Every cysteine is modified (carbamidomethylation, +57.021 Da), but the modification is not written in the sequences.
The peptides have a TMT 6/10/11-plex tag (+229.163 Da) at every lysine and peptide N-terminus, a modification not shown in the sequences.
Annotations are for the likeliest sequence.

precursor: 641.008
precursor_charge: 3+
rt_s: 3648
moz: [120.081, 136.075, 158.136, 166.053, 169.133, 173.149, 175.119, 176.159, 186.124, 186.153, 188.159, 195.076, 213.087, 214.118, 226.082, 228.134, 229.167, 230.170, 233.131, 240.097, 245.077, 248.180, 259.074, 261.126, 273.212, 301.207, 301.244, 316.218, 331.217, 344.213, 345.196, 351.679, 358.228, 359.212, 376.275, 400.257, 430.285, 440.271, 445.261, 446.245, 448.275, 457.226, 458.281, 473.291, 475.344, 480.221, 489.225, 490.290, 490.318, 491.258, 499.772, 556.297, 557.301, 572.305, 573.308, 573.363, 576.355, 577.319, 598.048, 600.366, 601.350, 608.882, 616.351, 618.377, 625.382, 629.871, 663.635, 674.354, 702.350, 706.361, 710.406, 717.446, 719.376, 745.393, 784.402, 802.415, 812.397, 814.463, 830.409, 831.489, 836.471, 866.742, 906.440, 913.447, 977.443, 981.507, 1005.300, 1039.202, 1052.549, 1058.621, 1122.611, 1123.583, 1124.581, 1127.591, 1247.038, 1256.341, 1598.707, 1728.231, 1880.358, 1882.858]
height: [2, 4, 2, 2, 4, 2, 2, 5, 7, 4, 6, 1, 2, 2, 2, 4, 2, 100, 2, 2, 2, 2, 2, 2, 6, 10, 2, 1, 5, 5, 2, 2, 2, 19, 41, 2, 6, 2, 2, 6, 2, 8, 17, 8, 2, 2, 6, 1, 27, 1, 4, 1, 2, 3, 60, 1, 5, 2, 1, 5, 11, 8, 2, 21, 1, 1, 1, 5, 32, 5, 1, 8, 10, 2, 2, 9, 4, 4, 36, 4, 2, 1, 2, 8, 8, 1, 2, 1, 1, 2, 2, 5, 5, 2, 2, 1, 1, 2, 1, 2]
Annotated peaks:
  376.275 y1
  490.318 y2
  618.377 y3
  717.446 y4
  831.489 y5
  359.212 b1
  458.281 b2
  573.308 b3
  702.350 b4
  830.409 b5
  977.443 b6
  473.291 y2-NH3
  600.366 y3-H2O
  601.350 y3-NH3
  814.463 y5-NH3
  440.271 b2-H2O
  812.397 b5-H2O
  913.447 b6-CH4SO
  331.217 a1
  430.285 a2
  674.354 a4
  802.415 a5
  186.124 int. NV-CO
  214.118 int. NV
  228.134 int. IN
  233.131 int. M[Oxidation]I-CO
  245.077 int. DE
  261.126 int. M[Oxidation]I
  230.170 tag ion
Best hit: EVDEQM[Oxidation]INVQNK 0.50; EVDEQM[Oxidation]LNVQNK 0.50
The sequence fits with Ile and with Leu.

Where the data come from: The digest was prepared with trypsin. Spectra from Q Exactive, fragmentation method HCD.